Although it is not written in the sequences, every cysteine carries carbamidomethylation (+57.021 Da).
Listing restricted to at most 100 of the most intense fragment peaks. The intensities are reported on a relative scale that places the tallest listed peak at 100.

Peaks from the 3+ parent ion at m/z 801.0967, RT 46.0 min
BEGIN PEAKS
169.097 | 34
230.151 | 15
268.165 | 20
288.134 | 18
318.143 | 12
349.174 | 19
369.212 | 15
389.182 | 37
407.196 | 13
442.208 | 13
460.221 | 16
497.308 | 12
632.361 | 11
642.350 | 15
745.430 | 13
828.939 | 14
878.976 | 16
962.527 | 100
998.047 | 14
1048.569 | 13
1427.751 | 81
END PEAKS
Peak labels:
ion	m/z
y3 +SDK	349.174
y6 +VAI	632.361
y13	1427.751
y18(2+)	962.527
y19(2+) +A	998.047
y20(2+) +T	1048.569
b4	407.196
b3-H2O	288.134
b4-H2O	389.182
b5-H2O	460.221
int AP	169.097
int TK	230.151
int PAV	268.165
int PAVT	369.212
int PAVTK	497.308
Top hit: ASFTAPAVTKPETAHFIVAISDK
Confidence in the match: 0.90
PTMs: none
Share of listed intensity explained: 83%
Bond coverage: 6 of 22
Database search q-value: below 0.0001

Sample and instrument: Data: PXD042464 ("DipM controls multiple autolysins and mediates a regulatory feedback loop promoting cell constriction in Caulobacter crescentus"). The sample derives from Caulobacter vibrioides. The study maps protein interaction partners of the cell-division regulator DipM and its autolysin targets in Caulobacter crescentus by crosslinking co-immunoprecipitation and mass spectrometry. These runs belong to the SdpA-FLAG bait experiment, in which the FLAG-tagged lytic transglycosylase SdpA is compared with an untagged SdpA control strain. Formaldehyde-crosslinked cells grown in M2G with xylose were lysed (French press, Triton X-100), anti-FLAG magnetic bead pull-down, on-bead trypsin digestion, C18 cleanup, LC-MS/MS on Q Exactive Plus. Recorded for this sample: strain: NA1000 derivative; material: cells; extract: anti-FLAG co-immunoprecipitation after formaldehyde crosslinking. The digesting enzyme was trypsin. Instrument and fragmentation method: Q Exactive Plus, HCD.